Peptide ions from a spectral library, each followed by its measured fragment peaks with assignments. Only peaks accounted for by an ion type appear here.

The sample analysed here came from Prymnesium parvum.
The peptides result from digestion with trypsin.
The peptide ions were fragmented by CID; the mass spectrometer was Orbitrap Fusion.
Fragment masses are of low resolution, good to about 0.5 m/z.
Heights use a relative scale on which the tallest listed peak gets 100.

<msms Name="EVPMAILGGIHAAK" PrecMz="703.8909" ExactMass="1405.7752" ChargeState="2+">
<mass_to_charge>289.19 298.24 426.31 510.15 528.34 589.88 596.40 623.31 641.38 653.36 694.90 754.41 766.48 811.43 879.59 950.62 981.67 1178.69</mass_to_charge>
<i>3 8 5 4 3 100 6 4 7 24 34 9 17 6 8 10 3 7</i>
<ann>"y3" "a3" "y4" "b5-18" "b5" "y12(2+)" "y6" "b6-18" "b6" "y7" "p-18(2+)" "b7" "y8" "b8" "y9" "y10" "b10" "y12"</ann>
</msms>
Posterior probability: 0.99

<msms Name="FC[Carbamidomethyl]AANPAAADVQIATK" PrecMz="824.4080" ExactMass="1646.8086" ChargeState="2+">
<mass_to_charge>308.18 379.10 547.07 564.18 565.23 644.23 715.22 774.38 803.35 815.10 845.54 916.40 1084.65 1085.63 1198.73 1269.86 1312.50 1329.60 1340.67 1501.75</mass_to_charge>
<i>8 7 7 23 10 8 8 10 14 10 22 10 100 28 18 6 6 8 7 8</i>
<ann>"b2" "b3" "b5-17" "b5" "b5 13C" "b6-17" "b7-17" "y7" "b8" "p-18(2+)" "y8" "y9" "y11" "y11 13C" "y12" "y13" "b13-17" "b13" "y14" "b15"</ann>
</msms>
Posterior probability: 0.99

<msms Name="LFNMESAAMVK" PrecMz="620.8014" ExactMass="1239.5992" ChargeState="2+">
<mass_to_charge>233.16 246.14 261.15 375.11 377.23 448.26 506.16 519.20 606.35 611.76 635.27 735.40 866.41 980.49 981.40 995.43 1094.59</mass_to_charge>
<i>21 9 25 28 13 14 9 11 29 36 11 37 30 100 7 11 12</i>
<ann>"a2" "y2" "b2" "b3" "y3" "y4" "b4" "y5" "y6" "p-18(2+)" "b5" "y7" "y8" "y9" "y9 13C" "b9" "b10"</ann>
</msms>
Posterior probability: 0.99

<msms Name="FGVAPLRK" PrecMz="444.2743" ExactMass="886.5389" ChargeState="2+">
<mass_to_charge>129.12 147.09 205.12 304.16 342.23 347.23 370.76 375.23 435.72 513.37 514.33 584.40 741.43</mass_to_charge>
<i>11 24 27 49 24 23 15 31 47 100 29 79 13</i>
<ann>"y1-18" "y1" "b2" "b3" "y6(2+)" "a4" "y7(2+)" "b4" "p-18(2+)" "y4" "y4 13C" "y5" "b7"</ann>
</msms>
Posterior probability: 0.98

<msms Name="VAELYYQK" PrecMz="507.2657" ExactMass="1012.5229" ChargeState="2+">
<mass_to_charge>171.09 272.18 300.10 413.23 422.20 438.15 498.26 576.28 601.36 714.37 843.42 914.43</mass_to_charge>
<i>47 12 30 16 13 15 65 12 42 48 100 22</i>
<ann>"b2" "a3" "b3" "b4" "y6(2+)" "y3" "p-18(2+)" "b5" "y4" "y5" "y6" "y7"</ann>
</msms>
Posterior probability: 0.99